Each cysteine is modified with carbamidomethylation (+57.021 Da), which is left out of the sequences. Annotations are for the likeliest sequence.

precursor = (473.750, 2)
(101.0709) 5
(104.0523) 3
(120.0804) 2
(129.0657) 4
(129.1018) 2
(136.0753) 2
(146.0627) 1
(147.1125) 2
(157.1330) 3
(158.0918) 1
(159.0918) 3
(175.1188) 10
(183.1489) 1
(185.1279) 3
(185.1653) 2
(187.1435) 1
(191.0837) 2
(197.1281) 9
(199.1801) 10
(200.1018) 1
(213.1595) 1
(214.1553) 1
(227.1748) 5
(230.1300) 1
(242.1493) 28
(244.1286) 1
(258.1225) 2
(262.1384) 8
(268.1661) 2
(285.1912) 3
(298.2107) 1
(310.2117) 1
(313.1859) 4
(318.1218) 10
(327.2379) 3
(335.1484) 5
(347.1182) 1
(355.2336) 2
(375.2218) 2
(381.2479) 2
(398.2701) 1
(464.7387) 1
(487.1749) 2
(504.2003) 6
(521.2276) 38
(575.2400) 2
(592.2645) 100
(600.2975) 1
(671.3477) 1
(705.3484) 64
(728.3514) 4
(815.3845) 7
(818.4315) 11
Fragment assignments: 101.0709: a2, 129.0657: b2, 157.1330: int. AL-CO, 158.0918: y1-NH3, 159.0918: Imm-W, 175.1188: y1, 185.1279: int. AL, 199.1801: int. LL-CO, 214.1553: a3, 227.1748: int. LL, 230.1300: int. AW-CO, 242.1493: b3, 258.1225: int. AW, 298.2107: int. ALL, 318.1218: y2-NH3, 327.2379: a4, 335.1484: y2, 347.1182: int. WC, 355.2336: b4, 464.7387: p-H2O 2+, 504.2003: y3-NH3, 521.2276: y3, 575.2400: y4-NH3, 592.2645: y4, 705.3484: y5, 818.4315: y6
Top candidate: GALLAWCR
Certainty: 99%
Other possibilities: n/a
Formula: C42H67N13O10S
Calculated monoisotopic mass: 945.4855 Da
Explained intensity: 82%

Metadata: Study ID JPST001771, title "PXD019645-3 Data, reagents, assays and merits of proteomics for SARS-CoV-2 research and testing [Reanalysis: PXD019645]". Conditions of this sample: material: cells. Protease: trypsin. Which instrument? Orbitrap Fusion Lumos.